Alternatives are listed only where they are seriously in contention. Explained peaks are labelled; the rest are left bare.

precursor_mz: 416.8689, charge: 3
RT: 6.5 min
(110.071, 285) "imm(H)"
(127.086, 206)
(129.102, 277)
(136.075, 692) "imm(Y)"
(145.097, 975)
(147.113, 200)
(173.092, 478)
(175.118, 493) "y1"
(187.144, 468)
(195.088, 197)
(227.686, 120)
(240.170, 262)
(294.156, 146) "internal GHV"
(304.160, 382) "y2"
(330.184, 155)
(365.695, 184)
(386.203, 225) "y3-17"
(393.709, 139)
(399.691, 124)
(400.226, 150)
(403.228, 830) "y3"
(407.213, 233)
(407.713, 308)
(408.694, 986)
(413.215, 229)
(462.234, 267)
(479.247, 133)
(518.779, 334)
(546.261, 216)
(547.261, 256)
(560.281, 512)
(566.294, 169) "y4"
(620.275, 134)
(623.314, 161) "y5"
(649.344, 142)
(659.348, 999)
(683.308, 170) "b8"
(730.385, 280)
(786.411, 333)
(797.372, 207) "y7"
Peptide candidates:
#1 GTGHVSSGYVER: high
Modified residues: none
Molecular formula: C52H81N17O19
Monoisotopic mass: 1247.5895 Da
Error: -3.7 ppm
Explained intensity: 29%
Bonds covered: 6 of 11
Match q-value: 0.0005
Source protein: Serine/threonine-protein phosphatase 4 regulatory subunit 3A (PPP4R3A, Q6IN85)
Organism: Homo sapiens
Measured neutral mass: 1247.585 Da
Order not shown by the fragments: G1-V5

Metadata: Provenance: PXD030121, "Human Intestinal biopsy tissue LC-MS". Biological source: Homo sapiens. Sample conditions: material: colon biopsy tissue; clinical group: severe ulcerative colitis; treatment: none (no infliximab history). Protein digestion was performed with trypsin. Fragmentation by HCD; spectra measured on Orbitrap Exploris 480.